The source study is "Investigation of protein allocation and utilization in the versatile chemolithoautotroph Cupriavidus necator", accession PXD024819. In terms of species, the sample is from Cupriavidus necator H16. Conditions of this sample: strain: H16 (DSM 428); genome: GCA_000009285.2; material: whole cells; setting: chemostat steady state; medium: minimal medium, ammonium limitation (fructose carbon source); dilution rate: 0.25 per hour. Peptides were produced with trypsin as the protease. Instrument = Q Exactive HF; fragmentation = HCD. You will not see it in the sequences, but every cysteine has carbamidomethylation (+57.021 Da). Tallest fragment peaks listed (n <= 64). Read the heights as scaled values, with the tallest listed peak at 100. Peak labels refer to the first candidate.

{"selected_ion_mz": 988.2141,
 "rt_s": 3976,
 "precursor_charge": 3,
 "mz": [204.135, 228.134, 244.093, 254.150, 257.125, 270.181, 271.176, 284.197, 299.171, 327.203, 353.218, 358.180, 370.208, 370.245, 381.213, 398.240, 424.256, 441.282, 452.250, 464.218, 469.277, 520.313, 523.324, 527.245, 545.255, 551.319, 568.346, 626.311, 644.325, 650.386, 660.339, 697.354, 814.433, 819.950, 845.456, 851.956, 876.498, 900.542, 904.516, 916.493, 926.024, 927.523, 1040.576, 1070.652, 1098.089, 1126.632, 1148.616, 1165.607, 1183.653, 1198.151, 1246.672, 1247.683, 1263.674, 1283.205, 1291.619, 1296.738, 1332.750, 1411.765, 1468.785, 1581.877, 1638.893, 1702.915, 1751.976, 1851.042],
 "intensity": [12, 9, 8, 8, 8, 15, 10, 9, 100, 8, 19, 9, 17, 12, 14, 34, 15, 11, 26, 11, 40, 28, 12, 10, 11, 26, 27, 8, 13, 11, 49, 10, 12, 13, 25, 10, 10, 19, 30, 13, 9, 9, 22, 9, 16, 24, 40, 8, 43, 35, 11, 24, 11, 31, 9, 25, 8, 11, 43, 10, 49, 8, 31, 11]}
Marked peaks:
- 204.135: y2 +GK
- 464.218: y4 +ME
- 660.339: y6 +PV
- 845.456: y8 +GK
- 916.493: y9 +A
- 1126.632: y11 +PL
- 1183.653: y12 +G
- 1296.738: y13 +I
- 1411.765: y14 +D
- 1468.785: y15 +G
- 1581.877: y16 +L
- 1638.893: y17 +G
- 819.950: y17²⁺
- 1751.976: y18 +L
- 876.498: y18²⁺
- 1851.042: y19 +V
- 926.024: y19²⁺
- 1040.576: y22²⁺ +GTA
- 1098.089: y23²⁺ +N[+0.9840]
- 1148.616: y24²⁺ +T
- 1198.151: y25²⁺ +V
- 1247.683: y26²⁺ +V
- 1283.205: y27²⁺ +A
- 299.171: b3 +ANL
- 398.240: b4 +V
- 469.277: b5 +A
- 568.346: b6 +V
- 381.213: b4-NH3
- 452.250: b5-NH3
- 551.319: b6-NH3
- 650.386: b7-NH3
- 271.176: a3
- 370.245: a4
- 441.282: a5
- 228.134: NL internal
- 270.181: VAV internal
- 284.197: LVA internal
- 327.203: NLV internal
Likeliest peptide: ANLVAVVTN[+0.9840]GTAVLGLGDIGPLAGKPVMEGK, near certain
Mods: deamidation on N9; Molecular formula: C131H224N34O41S; Theoretical neutral mass: 2961.6209 Da; Error: -0.1 ppm; Bonds covered: 21 of 30; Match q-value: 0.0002; Species: Cupriavidus necator; Stretches of unproven order: A1-L3, G10-A12, P21-L22, G24-K25, P26-V27, M28-E29, G30-K31